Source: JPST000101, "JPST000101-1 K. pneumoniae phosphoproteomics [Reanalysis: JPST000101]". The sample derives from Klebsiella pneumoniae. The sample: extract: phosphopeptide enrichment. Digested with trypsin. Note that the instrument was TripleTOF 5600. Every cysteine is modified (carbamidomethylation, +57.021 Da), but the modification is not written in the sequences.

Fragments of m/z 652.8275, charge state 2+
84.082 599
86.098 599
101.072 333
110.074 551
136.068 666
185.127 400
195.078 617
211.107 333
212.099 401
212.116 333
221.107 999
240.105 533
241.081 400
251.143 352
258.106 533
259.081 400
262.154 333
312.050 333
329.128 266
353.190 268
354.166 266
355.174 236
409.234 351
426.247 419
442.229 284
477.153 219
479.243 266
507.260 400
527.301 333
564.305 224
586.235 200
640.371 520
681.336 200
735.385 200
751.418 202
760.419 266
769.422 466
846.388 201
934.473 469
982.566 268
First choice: QELAQEVSCLK [0.99]
Monoisotopic mass: 1303.6442 Da
Intensity explained: 28%
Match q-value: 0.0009
Precursor neutral mass: 1303.640 Da
Order not fixed by the main ion series: Q1-E2, E6-V7, S8-K11
Marked peaks: {"507.260": "y4", "735.385": "y6", "934.473": "y8", "258.106": "b2", "442.229": "b4", "846.388": "y7-17", "241.081": "b2-17", "354.166": "b3-17", "101.072": "a1", "84.082": "imm(K-17)", "86.098": "imm(L/I)"}